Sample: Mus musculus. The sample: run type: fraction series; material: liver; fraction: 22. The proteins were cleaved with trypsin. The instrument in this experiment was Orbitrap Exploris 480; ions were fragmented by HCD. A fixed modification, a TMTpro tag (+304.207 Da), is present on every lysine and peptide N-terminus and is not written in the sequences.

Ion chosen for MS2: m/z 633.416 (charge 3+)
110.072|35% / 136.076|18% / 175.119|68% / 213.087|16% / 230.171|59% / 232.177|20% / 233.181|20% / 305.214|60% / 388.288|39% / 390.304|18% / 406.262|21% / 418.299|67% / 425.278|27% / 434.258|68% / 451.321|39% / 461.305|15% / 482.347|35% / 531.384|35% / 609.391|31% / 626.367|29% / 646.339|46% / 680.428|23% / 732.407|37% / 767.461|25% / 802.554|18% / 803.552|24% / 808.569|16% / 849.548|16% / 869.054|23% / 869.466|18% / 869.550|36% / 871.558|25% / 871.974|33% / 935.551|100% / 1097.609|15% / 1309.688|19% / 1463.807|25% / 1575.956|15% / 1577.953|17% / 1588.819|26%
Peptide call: LLKPASAGTK (confidence 0.99)
Modifications: only the fixed ones | Formula: C68[13C]21H155N15[15N]6O22 | Monoisotopic mass: 1897.2182 Da | Share of listed intensity explained: 34% | Bonds covered: 7 of 9 | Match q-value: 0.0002 | Source protein: ATPase family gene 2 protein homolog A (Afg2a, Q3UMC0) | Position in protein: 308-317 | Organism: Mus musculus | Precursor neutral mass: 1897.226 Da | Residues the ladder does not order: P4-A5, G8-T9
Fragment matches: 305.214 is whole tag, 390.304 is a(1), 418.299 is b(1), 451.321 is y(1), 482.347 is b(3)^2+, 531.384 is b(2), 609.391 is y(3), 680.428 is y(4), 767.461 is y(5), 935.551 is y(7)